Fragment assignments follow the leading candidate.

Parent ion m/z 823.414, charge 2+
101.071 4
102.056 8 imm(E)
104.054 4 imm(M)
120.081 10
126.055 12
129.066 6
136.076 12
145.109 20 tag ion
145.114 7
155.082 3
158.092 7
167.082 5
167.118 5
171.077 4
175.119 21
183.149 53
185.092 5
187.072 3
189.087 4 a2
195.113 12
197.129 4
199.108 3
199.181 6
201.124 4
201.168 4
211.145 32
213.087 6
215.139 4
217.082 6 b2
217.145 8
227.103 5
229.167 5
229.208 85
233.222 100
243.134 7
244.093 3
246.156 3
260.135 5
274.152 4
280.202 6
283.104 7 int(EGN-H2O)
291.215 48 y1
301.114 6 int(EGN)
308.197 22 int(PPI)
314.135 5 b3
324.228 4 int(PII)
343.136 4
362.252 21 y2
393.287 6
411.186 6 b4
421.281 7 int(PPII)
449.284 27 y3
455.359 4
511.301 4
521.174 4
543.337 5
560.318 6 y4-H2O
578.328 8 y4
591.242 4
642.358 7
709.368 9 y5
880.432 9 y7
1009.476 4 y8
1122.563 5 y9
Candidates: {"TDPPIIEGNMESAK[iTRAQ4plex]": 0.99}
Mods: an iTRAQ 4-plex tag on K14
Chemical formula: C67[13C]3H116N17[15N]O25S
Theoretical neutral mass: 1644.8151 Da
Intensity explained: 32%
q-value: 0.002
Protein: Contactin-1 (Cntn1, P12960)
Protein's organism: Mus musculus
Observed mass: 1644.813 Da
Residues whose order the peaks leave open: T1-D2, G8-N9

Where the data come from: Sampled organism(s): Mus musculus. Experimental condition: strain: 129S1 background; material: striatal synaptosomes; itraq channels: wild type and Igf2 enhancer knockout striatum pools. Protease for the digest: trypsin. Instrument used: Q Exactive.